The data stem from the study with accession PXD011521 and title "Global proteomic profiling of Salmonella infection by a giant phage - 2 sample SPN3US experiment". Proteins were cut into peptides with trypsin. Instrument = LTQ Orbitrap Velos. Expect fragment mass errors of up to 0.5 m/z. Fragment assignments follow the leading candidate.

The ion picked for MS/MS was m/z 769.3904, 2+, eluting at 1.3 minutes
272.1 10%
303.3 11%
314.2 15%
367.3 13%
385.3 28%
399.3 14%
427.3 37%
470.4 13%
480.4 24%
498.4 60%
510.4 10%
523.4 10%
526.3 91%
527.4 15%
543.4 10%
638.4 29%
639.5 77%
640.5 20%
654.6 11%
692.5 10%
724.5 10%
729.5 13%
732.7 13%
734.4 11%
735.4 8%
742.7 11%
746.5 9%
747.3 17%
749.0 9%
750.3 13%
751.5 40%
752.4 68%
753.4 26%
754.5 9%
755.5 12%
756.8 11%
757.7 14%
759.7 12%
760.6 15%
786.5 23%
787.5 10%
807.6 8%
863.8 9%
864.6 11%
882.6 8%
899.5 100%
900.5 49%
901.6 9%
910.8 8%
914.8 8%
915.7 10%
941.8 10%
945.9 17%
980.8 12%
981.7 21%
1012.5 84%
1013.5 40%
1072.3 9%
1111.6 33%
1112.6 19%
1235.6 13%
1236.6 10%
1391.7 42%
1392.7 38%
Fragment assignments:
ion	m/z
y_3	303.3
y_5	523.4
y_6	638.4
y_7	752.4
y_8	899.5
y_9	1012.5
y_10	1111.6
b_3	314.2
b_4	427.3
b_5	526.3
b_6	639.5
b_7	786.5
b_11	1235.6
b_13	1391.7
y_7-H2O	734.4
a_4	399.3
prec-H2O 2+	760.6
b_5 isotope	527.4
b_6 isotope	640.5
y_7 isotope	753.4
b_7 isotope	787.5
y_9 isotope	1013.5
y_10 isotope	1112.6
b_11 isotope	1236.6
b_13 isotope	1392.7
Likeliest peptide: [+42.0106]-VGDIVIFNDGYGVK
Confidence: probable
Alternative assignments: n/a
PTMs: acetylation on the N-terminus
Molecular formula: C71H108N16O22
Calculated mass: 1536.7824 Da
Intensity explained: 60%
Bond coverage: 9 of 13
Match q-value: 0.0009